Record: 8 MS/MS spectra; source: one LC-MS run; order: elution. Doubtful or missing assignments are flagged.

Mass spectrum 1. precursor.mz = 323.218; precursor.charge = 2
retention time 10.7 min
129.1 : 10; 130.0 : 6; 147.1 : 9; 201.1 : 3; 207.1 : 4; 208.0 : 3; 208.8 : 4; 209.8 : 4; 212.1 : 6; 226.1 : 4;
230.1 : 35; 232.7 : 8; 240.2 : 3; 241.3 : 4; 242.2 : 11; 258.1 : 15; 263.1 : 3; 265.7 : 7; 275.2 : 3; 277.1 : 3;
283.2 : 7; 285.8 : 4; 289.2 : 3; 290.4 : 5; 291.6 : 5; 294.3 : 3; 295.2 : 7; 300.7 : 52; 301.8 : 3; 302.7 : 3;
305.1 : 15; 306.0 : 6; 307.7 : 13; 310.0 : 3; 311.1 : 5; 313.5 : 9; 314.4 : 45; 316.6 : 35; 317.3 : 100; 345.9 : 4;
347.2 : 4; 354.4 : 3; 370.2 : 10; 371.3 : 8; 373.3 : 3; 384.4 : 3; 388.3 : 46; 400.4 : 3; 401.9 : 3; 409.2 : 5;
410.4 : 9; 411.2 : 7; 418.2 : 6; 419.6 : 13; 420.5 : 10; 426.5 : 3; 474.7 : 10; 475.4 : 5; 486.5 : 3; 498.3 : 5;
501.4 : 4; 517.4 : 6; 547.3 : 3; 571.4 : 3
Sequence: none found

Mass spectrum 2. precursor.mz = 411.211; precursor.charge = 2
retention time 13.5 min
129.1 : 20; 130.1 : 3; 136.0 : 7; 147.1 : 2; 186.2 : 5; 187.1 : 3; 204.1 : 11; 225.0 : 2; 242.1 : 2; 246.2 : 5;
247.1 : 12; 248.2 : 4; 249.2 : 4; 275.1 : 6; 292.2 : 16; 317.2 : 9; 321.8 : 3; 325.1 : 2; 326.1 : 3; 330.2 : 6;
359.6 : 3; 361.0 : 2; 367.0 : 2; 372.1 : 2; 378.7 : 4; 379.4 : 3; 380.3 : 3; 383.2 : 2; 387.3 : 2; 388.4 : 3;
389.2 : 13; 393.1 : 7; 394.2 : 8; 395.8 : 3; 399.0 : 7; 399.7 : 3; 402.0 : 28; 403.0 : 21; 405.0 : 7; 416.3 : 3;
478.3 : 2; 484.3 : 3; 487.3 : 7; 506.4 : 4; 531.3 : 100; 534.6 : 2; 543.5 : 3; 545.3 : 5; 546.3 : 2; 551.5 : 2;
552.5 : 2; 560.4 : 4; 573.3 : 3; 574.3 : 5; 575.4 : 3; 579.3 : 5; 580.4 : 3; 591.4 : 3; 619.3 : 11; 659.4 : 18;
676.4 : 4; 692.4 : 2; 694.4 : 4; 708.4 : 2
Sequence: no confident match

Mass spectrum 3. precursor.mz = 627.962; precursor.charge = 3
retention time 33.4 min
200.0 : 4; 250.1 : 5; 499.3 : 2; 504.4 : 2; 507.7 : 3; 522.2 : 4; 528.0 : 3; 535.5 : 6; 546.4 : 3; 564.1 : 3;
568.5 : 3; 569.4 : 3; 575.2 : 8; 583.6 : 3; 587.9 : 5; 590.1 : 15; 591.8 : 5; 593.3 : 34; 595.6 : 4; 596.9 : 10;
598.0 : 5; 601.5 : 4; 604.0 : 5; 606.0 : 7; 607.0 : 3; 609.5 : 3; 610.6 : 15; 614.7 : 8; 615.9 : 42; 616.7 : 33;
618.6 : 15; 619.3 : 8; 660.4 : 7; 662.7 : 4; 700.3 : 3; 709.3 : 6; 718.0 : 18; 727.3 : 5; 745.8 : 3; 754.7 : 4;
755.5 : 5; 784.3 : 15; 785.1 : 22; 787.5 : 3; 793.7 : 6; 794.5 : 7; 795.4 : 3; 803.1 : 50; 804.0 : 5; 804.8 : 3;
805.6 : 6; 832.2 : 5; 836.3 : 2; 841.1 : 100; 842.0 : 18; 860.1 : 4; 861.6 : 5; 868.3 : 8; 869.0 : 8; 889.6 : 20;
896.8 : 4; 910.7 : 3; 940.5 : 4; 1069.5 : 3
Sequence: unassigned

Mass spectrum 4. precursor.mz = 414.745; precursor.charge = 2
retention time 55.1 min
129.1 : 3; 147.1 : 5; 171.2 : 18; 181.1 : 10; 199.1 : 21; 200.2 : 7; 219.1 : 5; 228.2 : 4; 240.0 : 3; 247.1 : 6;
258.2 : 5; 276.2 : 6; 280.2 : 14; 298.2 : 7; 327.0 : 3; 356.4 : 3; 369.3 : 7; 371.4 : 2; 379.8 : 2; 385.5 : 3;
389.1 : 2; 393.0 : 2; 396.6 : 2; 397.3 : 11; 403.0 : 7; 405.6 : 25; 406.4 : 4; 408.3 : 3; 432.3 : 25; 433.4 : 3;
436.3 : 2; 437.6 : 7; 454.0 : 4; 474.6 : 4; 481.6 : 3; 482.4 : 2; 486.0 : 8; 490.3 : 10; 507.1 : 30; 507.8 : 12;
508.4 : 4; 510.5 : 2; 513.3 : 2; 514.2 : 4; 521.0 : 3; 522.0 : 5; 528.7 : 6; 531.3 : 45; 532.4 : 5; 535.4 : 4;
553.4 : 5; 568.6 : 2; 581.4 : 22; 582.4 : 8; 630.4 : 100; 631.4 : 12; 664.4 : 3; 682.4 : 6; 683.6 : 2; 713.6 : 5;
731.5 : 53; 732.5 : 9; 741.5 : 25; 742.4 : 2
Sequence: unknown

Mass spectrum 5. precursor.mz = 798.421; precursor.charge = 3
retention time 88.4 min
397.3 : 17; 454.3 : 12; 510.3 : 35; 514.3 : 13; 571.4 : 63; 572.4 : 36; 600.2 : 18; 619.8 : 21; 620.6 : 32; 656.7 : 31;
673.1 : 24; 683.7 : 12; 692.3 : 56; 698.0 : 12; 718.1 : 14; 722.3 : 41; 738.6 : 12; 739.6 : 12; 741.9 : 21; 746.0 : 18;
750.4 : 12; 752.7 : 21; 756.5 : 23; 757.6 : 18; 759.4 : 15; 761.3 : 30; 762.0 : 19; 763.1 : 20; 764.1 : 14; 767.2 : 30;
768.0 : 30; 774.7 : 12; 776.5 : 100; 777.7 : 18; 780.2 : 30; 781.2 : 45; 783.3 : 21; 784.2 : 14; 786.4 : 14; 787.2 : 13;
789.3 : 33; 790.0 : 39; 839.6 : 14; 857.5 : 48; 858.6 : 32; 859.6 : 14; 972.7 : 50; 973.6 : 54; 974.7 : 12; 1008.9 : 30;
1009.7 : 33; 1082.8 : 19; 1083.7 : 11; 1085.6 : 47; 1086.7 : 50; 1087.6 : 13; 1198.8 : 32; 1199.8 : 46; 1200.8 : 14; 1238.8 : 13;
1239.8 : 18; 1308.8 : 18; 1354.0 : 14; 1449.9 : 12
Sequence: no reliable match

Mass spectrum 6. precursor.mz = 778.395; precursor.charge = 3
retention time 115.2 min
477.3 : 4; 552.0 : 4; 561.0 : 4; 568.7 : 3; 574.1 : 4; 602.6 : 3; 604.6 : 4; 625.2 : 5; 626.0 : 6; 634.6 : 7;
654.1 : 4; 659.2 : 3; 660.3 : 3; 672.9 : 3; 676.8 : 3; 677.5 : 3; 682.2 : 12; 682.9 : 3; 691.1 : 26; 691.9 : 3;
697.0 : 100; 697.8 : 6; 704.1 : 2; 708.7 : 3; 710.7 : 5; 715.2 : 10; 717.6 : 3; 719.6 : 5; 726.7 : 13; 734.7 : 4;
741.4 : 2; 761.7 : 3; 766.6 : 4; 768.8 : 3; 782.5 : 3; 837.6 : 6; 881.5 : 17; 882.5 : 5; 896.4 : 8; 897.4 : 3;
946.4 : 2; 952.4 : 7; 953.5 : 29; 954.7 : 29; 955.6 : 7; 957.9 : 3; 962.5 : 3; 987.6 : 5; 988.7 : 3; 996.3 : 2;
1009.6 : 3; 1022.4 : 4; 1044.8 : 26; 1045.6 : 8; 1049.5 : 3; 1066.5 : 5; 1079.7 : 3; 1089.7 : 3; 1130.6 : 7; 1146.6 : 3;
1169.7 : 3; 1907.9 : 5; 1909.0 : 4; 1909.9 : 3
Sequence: no peptide assigned

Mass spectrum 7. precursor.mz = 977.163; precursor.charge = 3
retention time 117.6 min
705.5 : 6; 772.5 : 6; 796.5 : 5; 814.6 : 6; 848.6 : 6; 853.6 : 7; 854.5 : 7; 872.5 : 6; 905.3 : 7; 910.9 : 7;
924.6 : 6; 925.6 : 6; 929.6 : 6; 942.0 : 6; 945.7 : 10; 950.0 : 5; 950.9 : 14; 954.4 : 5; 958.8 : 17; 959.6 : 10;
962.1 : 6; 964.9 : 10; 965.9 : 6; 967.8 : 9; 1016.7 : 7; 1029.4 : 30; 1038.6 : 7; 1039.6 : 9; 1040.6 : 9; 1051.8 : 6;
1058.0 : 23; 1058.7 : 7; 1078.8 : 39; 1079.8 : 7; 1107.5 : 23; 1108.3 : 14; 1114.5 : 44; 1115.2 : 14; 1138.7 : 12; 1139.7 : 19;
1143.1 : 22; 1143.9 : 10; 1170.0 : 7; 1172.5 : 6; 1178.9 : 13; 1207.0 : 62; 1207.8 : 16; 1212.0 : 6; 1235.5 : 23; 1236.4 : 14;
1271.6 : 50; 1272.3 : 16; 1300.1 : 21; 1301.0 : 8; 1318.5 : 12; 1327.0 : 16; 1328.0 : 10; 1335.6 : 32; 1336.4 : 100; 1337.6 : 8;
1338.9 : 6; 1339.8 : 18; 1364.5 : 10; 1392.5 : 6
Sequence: no reliable match

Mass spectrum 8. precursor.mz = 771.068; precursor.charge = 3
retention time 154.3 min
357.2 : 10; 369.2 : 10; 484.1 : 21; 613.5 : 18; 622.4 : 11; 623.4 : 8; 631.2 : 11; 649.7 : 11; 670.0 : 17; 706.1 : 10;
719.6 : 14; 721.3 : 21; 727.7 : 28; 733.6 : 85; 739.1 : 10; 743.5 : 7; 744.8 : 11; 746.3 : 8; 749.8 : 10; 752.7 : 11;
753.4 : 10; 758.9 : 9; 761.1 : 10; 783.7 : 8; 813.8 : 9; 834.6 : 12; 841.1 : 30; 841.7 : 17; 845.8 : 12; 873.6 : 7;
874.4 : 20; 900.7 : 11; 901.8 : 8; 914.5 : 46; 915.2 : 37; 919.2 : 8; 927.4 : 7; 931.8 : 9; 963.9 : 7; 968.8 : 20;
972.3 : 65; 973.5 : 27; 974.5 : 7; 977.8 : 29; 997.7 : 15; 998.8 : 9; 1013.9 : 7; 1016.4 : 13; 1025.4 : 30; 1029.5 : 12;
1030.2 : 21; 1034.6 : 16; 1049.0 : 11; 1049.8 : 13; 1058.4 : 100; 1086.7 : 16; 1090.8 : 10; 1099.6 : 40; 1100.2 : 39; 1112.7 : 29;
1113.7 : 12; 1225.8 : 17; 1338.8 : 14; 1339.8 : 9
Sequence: NNQTSWIKILSGFASDSKWK picked at isotope +1 - 0.40 / ALLASSGQGDGKGGVIWHTQGSGK - 0.15 / something else - 0.45
Fragment assignments (first sequence): 357.2 is b3; 613.5 is y11++; 670.0 is y12++; 927.4 is y16++; 968.8 is y8 or y17-H2O++; 972.3 is b8; 977.8 is y17++; 1025.4 is y9; 1112.7 is y10; 1113.7 is y10 isotope; 1225.8 is y11; 1338.8 is y12; 1339.8 is y12 isotope

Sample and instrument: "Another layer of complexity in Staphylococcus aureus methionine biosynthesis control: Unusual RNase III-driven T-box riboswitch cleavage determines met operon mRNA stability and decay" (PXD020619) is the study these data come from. The origin of the sample is Staphylococcus aureus subsp. aureus str. Newman. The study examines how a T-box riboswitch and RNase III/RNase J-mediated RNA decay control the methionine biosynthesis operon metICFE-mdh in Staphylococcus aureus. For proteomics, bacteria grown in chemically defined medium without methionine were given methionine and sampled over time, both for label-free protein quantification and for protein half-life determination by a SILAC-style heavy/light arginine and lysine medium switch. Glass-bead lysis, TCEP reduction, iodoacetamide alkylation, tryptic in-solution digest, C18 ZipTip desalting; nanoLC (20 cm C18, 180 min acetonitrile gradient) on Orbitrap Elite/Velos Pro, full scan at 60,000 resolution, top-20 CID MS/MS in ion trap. Digest: trypsin. Fragmentation mode: CID. Fragment tolerance: 0.5 m/z.